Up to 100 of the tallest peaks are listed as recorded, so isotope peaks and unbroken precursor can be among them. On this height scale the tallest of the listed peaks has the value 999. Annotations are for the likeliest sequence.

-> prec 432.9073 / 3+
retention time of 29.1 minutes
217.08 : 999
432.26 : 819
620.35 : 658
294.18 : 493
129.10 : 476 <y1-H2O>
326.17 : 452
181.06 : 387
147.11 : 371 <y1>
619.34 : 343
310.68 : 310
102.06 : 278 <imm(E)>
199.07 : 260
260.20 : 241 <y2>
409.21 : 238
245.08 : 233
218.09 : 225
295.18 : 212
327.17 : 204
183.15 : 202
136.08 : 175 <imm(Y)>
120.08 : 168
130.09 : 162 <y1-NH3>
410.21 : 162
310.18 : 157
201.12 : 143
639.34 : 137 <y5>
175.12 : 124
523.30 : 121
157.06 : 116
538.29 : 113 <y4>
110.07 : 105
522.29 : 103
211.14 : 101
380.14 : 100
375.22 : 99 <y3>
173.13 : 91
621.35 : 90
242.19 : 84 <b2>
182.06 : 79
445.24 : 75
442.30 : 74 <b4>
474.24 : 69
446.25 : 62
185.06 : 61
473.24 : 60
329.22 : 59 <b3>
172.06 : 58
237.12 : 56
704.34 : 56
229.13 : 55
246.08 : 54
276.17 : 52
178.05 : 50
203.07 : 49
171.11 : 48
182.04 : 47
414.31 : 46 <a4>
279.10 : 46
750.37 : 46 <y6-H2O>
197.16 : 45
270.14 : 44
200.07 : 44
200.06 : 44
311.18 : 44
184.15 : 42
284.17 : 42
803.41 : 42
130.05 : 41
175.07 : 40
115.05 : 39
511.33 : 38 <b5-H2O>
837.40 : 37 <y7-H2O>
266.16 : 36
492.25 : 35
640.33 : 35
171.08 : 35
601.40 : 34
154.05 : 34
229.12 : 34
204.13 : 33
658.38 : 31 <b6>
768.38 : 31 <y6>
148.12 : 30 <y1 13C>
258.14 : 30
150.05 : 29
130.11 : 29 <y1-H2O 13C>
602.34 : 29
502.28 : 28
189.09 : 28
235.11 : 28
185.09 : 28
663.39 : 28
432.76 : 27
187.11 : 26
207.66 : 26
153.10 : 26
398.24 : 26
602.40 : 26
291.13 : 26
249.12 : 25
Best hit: KLSISETYDLK
Est. probability: 99%
Calculated monoisotopic mass: 1295.6973 Da; Intensity explained: 21%; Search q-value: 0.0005; Source protein: Alpha-1-antiproteinase (SERPINA1, P34955); Organism: Bos taurus; Peptide ends: one end was not made by the enzyme

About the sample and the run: The study's record names Homo sapiens and Mycobacterium tuberculosis H37Rv. Cleaved with trypsin. Measured on Q Exactive HF-X.